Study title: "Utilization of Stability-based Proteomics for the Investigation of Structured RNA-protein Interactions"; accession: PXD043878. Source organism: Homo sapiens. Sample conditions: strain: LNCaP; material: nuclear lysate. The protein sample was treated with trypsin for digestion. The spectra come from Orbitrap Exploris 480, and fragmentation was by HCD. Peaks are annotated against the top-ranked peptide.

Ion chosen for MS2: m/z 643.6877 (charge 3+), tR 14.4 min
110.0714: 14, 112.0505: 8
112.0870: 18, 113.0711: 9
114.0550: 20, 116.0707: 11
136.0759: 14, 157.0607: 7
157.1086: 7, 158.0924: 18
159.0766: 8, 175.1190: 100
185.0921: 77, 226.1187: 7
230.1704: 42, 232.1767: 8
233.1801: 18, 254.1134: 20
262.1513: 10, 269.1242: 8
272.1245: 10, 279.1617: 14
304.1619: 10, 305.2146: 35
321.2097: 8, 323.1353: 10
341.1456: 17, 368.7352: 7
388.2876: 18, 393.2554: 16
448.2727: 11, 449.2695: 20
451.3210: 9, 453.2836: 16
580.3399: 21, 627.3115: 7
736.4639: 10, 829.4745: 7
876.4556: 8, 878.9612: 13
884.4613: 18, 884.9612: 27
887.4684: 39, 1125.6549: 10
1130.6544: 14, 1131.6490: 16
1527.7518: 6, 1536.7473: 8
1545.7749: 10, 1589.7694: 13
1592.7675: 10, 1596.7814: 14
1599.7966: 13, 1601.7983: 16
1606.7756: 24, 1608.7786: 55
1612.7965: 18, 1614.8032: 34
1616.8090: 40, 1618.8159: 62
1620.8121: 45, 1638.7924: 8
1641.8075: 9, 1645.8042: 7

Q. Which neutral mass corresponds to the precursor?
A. Take the m/z, subtract 1.00728, multiply what remains by 3, and you get 1928.041 Da.

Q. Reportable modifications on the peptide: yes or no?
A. Yes, acetylation on the N-terminus, a TMTpro tag on K8 and a TMTpro tag on K10.

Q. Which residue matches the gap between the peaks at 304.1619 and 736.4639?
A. For a gap of 432.3020, the match is lysine (K) with a TMTpro tag, with residue mass 432.3021.

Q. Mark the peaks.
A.
m/z 175.1190: y1+
m/z 304.1619: y2+
m/z 736.4639: y3+
m/z 368.7352: y3++
m/z 829.4745: y9++
m/z 114.0550: b1+
m/z 185.0921: b2+
m/z 272.1245: b3+
m/z 157.1086: y1-H2O+
m/z 158.0924: y1-NH3+
m/z 254.1134: b3-H2O+
m/z 341.1456: b4-H2O+
m/z 112.0870: imm(R-NH3)
m/z 305.2146: whole tag

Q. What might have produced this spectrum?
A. [+42.0106]-AASSSGEK[+304.2071]EK[+304.2071]ER (prob. 99%)

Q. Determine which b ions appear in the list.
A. b1, b2 and b3.